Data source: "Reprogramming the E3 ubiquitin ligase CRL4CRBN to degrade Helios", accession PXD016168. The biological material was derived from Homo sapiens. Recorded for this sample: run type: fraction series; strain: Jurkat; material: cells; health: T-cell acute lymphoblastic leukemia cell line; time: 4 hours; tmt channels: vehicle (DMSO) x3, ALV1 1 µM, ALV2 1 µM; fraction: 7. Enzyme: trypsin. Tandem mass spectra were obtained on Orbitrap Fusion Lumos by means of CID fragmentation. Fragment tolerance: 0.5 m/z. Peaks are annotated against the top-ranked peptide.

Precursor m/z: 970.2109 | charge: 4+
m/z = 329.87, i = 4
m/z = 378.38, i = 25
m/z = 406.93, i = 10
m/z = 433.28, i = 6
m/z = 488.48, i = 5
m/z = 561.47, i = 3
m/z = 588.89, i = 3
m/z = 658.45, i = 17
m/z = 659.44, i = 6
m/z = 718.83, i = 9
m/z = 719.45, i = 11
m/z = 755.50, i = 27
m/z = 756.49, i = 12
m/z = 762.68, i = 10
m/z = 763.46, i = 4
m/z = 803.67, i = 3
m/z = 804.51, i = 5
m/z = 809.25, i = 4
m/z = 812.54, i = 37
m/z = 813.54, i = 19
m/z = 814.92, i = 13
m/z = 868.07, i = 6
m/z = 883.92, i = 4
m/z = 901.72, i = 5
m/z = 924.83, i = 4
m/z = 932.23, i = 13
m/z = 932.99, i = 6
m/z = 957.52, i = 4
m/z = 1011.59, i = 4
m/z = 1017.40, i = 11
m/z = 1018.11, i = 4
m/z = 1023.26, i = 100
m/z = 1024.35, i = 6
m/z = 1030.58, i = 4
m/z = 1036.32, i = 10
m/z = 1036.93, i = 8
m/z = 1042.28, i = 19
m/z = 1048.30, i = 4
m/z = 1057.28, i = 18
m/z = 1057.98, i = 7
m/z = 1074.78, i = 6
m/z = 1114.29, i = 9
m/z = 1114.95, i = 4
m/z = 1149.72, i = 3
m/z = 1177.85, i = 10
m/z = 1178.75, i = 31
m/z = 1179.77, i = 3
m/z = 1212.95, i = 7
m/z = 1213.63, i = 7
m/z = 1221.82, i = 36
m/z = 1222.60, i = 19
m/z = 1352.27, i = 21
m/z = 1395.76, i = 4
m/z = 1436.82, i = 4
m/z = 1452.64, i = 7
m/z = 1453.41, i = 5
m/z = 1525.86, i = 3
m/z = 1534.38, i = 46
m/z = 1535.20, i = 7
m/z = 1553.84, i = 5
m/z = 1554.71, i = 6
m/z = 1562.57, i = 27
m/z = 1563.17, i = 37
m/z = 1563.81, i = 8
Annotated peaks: 812.54 [y6+] | 1221.82 [b20++] | 755.50 [y5+] | 1562.57 [b26++] | 378.38 [y5++] | 813.54 [y6+ isotope] | 1057.28 [b17++] | 658.45 [y4+] | 932.23 [b15++] | 756.49 [y5+ isotope] | 406.93 [y6++] | 1177.85 [b19++] | 762.68 [y12++] | 718.83 [y11++] | 1114.29 [b18++] | 868.07 [b14++] | 433.28 [y2+] | 659.44 [y4+ isotope] | 488.48 [y7++] | 329.87 [y4++] | 957.52 [y7-H2O+] | 1436.82 [y11+] | 588.89 [y9++] | 561.47 [y3+]
Rank 1: [+229.1629]-PSYGSGYQSHQGQQQSYNQSPYSNYGPPQGK[+229.1629]
Chance of being right: 90%
Modifications: a TMT 6/10/11-plex tag on the N-terminus and a TMT 6/10/11-plex tag on K31; Molecular formula: C164[13C]8H247N45[15N]2O56; Bonds covered: 13 of 30; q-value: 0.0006; Protein match: Interleukin enhancer-binding factor 3 (ILF3, Q12906); Location: 743-773; Measured neutral mass: 3876.814 Da